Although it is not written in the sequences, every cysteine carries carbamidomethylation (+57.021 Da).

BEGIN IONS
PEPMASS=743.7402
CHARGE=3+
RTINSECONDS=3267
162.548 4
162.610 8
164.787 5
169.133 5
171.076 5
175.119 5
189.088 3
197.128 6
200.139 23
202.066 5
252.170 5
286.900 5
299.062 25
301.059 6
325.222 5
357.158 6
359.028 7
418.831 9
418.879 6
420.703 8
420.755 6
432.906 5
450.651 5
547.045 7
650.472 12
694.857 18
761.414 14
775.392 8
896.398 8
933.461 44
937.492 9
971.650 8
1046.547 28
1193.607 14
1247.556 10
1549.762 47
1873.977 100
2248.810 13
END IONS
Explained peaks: y4++ at 252.170, y6 at 761.414, y8 at 933.461, y9 at 1046.547, y10 at 1193.607, y13 at 1549.762, y13++ at 775.392, y16 at 1873.977, y16++ at 937.492, a2 at 200.139, PV-CO internal at 169.133, PV internal at 197.128, KPV internal at 325.222, PMQ internal at 357.158
What it could be:
  NLKPVKPMQFLGDEETVRK, probability 90%
Intensity explained: 62%; Backbone bonds with an ion: 7 of 18

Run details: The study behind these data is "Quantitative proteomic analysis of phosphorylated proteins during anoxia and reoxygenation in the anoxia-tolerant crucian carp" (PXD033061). Derived from Carassius carassius. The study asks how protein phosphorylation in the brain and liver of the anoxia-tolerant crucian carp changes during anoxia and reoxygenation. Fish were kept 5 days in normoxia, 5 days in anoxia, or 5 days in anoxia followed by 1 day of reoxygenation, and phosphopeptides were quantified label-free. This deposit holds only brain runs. Conditions of this sample: material: brain; extract: phosphopeptides (TiO2 enrichment). Proteins were cut into peptides with trypsin. Spectra were acquired on Q Exactive.